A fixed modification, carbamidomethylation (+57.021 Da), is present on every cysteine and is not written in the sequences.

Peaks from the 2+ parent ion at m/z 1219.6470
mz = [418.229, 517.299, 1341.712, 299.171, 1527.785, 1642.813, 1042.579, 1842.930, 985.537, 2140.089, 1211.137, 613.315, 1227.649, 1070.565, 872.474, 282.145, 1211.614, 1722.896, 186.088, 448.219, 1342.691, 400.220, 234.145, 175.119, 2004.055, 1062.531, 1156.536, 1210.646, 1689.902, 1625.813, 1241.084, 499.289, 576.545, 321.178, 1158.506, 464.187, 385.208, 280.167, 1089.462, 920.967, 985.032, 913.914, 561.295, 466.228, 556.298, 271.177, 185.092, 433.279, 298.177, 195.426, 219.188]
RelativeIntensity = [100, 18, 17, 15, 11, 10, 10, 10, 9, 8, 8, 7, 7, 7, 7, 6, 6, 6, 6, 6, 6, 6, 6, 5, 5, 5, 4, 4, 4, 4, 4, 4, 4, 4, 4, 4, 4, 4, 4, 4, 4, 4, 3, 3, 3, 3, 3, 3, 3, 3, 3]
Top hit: QGIPSLSIDSVNGQGLNQIVPSSK
Estimated confidence: firm
Modifications: none; Error: -0.7 ppm; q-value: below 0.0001; Protein match: Ribosome biogenesis GTPase A (rbgA, A0ABM5LW78); Position in protein: 78-101; Protein's organism: Bacillus atrophaeus; Neutral mass: 2437.279 Da
Ion assignments:
ion	m/z
internal-PS	185.092
b2	186.088
y2	234.145
a3	271.177
b3-NH3	282.145
internal-IPS	298.177
b3	299.171
y3	321.178
internal-PSLS	385.208
y4-H2O	400.220
y4	418.229
b5-NH3	466.228
y5-H2O	499.289
y5	517.299
internal-PSLSID	613.315
y8	872.474
y10	1042.579
y21^2+	1070.565
precursor-H2O^2+	1210.646
precursor-NH3^2+	1211.137
b12	1211.614
y12	1227.649
y13	1341.712
y15	1527.785
y16-NH3	1625.813
y16	1642.813
y18	1842.930
b20-NH3	2004.055
y21	2140.089

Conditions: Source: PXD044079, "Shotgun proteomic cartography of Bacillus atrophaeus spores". This one is from Bacillus atrophaeus ATCC 9372. Conditions of this sample: strain: ATCC 9372; material: spores; extract: SDS-PAGE single band, trypsin digest. Protease used: trypsin. Which instrument? Q Exactive HF.